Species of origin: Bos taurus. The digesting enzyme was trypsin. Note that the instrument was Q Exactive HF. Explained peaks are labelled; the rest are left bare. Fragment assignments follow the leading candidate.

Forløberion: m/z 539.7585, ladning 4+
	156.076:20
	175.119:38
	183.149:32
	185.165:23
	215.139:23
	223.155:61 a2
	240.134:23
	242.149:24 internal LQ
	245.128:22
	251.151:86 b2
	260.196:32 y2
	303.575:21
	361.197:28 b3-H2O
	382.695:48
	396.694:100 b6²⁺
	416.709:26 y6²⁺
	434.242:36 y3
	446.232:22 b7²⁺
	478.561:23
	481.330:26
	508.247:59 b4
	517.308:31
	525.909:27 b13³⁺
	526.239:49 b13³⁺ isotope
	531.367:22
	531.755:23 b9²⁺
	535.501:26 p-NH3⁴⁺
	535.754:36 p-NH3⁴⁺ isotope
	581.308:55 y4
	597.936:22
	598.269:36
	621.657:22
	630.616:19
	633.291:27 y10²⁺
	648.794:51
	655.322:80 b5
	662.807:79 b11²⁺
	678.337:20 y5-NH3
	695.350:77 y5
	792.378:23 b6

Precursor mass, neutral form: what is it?
(m/z − 1.00728) × 4 = 2155.005 Da.

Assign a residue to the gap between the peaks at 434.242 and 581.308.
Observed difference: 147.066. Matching residue: phenylalanine (F). Residue mass: 147.068.

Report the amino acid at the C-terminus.
K (lysine).

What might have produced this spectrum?
HLQEFHVNGFDHNFC(+71.04)LK
Conf.: firm
Could also be: none in contention

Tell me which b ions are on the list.
b2, b4, b5, b6, b7, b9, b11 and b13.

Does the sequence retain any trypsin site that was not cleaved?
It has none.

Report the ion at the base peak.
Ion b6²⁺ is the peak at m/z 396.694: the first 6 residues (HLQEFH), charge 2+.